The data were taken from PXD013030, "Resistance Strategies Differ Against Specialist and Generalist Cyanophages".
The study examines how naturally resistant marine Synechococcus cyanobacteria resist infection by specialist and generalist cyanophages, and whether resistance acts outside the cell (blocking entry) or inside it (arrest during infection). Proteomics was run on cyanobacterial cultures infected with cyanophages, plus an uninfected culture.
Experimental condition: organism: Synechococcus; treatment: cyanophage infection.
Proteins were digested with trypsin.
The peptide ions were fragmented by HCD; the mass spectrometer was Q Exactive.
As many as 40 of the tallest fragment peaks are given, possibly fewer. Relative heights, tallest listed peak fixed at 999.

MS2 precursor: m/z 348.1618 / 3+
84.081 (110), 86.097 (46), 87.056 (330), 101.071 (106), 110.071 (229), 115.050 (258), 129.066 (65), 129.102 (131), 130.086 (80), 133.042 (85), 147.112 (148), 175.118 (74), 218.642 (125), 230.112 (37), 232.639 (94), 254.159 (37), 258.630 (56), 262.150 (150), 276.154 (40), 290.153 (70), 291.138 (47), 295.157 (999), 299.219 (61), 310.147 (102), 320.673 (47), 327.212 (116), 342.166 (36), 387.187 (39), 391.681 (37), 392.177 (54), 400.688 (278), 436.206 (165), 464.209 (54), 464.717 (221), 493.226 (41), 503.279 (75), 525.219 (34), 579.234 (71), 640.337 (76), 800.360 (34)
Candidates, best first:
1) GGGAC(cam)HVQEK, 99%
PTMs: carbamidomethylation on C5 | Bonds covered: 8 of 9 | Observed mass: 1041.464 Da | Stretches of unproven order: V7-Q8
Ion assignments: 147.112 (y1) | 276.154 (y2) | 503.279 (y4) | 640.337 (y5) | 320.673 (y5^2) | 400.688 (y6^2) | 436.206 (y7^2) | 291.138 (y7^3) | 464.717 (y8^2) | 310.147 (y8^3) | 493.226 (y9^2) | 115.050 (b2) | 129.102 (y1-H2O) | 130.086 (y1-NH3) | 387.187 (y3-NH3) | 391.681 (y6-H2O^2) | 392.177 (y6-NH3^2) | 87.056 (a2) | 129.066 (int. GA) | 525.219 (int. C(cam)HVQ) | 84.081 (immonium K-NH3) | 101.071 (immonium Q) | 110.071 (immonium H) | 133.042 (immonium C(cam))